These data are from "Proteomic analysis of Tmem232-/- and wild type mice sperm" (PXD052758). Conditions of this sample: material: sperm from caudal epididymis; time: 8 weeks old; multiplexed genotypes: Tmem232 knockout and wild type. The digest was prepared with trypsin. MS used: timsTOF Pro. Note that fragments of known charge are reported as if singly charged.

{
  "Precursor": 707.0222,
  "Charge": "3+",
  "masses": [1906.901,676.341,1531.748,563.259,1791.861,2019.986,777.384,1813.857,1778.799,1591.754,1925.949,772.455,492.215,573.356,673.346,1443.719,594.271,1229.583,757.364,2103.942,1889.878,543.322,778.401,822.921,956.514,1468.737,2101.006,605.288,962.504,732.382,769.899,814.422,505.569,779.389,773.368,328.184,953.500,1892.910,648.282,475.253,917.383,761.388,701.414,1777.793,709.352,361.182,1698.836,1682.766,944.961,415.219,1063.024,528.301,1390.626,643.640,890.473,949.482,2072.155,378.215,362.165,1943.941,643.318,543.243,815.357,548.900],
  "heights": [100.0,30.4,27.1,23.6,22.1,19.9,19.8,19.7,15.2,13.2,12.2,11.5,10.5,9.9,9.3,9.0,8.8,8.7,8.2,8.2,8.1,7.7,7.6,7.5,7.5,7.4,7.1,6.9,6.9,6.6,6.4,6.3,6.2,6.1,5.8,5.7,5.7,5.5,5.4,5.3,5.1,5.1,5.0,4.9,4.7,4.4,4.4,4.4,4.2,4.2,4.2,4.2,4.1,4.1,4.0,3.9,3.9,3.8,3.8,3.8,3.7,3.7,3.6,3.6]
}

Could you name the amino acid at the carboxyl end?
The residue is arginine (R).

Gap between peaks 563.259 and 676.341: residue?
The observed gap, 113.082, agrees with the residue mass of leucine or isoleucine (L/I), 113.084.

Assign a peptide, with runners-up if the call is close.
  VIDSLEDEKEALTLAMADR	99%

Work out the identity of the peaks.
b3+ (328.18), y3+ (361.18), b4+ (415.22), b5+ (528.30), y5+ (563.26), y6+ (676.34), b14-H2O++ (769.90), y7+ (777.38), b15++ (814.42), y8+ (890.47), b11+ (1229.58), b13+ (1443.72), y14+ (1591.75), y16+ (1791.86), y17-NH3+ (1889.88), y17+ (1906.90), y18+ (2019.99)

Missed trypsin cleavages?
Yes, 1: after K9.

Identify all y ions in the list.
y3, y5, y6, y7, y8, y14, y16, y17 and y18.

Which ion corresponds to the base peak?
Ion: y17+. m/z: 1906.901. Corresponds to the last 17 residues (DSLEDEKEALTLAMADR), charge 1+.